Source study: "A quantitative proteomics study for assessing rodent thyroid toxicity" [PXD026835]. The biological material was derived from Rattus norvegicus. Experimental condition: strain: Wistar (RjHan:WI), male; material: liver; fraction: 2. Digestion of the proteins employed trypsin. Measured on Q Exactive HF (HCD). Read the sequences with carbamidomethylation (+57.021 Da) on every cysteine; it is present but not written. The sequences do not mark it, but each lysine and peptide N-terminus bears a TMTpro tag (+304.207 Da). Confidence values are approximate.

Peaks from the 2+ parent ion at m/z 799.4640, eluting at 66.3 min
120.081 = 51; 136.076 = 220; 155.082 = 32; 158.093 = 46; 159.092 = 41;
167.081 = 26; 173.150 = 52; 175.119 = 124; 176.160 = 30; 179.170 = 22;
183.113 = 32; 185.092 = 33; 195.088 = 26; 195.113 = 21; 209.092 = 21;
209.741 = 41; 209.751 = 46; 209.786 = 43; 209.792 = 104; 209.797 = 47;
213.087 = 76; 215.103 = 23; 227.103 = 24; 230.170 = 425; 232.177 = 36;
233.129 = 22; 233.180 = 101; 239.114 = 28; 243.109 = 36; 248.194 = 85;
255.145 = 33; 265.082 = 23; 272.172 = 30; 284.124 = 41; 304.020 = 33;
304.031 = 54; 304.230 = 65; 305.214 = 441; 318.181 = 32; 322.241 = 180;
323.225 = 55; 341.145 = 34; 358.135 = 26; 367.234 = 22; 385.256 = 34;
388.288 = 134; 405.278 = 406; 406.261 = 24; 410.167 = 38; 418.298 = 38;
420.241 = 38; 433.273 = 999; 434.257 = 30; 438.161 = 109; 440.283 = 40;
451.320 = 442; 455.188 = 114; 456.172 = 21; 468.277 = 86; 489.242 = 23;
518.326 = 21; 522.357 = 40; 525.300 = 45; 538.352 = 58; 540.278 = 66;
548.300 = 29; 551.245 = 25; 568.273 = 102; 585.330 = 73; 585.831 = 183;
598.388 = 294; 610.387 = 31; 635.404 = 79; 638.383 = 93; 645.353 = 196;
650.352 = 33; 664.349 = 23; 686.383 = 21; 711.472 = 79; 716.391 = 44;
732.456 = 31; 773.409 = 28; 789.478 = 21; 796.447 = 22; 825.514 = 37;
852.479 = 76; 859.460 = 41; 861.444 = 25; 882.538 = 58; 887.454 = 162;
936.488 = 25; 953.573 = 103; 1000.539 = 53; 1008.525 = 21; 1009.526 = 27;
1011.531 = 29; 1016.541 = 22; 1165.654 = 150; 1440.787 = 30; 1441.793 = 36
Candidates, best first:
1. QPDAGNIFK, probability 99%
Modifications: only the fixed ones
Elemental formula: C60[13C]14H118N14[15N]4O20
Monoisotopic mass: 1596.9121 Da
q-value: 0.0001
From protein: Regucalcin (Rgn, Q03336)
Location: 275-283
Measured neutral mass: 1596.913 Da
Residues the ladder does not order: P2-D3
Labelled peaks: 451.320 [y1]; 598.388 [y2]; 711.472 [y3]; 825.514 [y4]; 882.538 [y5]; 953.573 [y6]; 1165.654 [y8]; 433.273 [b1]; 645.353 [b3]; 716.391 [b4]; 773.409 [b5]; 887.454 [b6]; 1000.539 [b7]; 405.278 [a1]; 859.460 [a6]; 243.109 [internal-AGN]; 284.124 [internal-PDA]; 341.145 [internal-PDAG]; 358.135 [internal-DAGN]; 455.188 [internal-PDAGN]; 568.273 [internal-PDAGNI]; 120.081 [F immonium]; 305.214 [cleaved tag]